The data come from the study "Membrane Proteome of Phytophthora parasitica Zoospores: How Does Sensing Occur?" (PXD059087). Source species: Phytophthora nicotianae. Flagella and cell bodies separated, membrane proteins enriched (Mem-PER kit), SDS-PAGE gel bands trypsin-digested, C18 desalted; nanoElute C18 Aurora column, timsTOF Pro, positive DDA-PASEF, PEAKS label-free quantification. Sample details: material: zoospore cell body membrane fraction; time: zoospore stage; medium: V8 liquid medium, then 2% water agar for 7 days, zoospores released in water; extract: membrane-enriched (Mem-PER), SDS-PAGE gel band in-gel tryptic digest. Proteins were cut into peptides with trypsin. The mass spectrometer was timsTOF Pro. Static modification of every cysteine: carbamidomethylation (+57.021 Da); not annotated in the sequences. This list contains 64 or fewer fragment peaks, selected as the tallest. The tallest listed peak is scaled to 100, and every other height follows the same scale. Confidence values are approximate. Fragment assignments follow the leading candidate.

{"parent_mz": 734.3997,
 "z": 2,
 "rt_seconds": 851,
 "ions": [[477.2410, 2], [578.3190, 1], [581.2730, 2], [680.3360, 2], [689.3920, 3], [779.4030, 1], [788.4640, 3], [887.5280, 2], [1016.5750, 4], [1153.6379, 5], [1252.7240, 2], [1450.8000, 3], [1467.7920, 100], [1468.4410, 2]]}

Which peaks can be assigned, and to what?
1467.79 is p, 1153.64 is y11, 1016.58 is y10, 689.39 is y7, 788.46 is y8, 477.24 is y5, 887.53 is y9, 1252.72 is y12, 581.27 is b5, 680.34 is b6, 779.40 is b7

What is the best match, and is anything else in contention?
SQVHEVVLVGGSTR
Reliability: firm, 99%
Lower-ranked matches: none

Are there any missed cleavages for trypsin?
None were missed.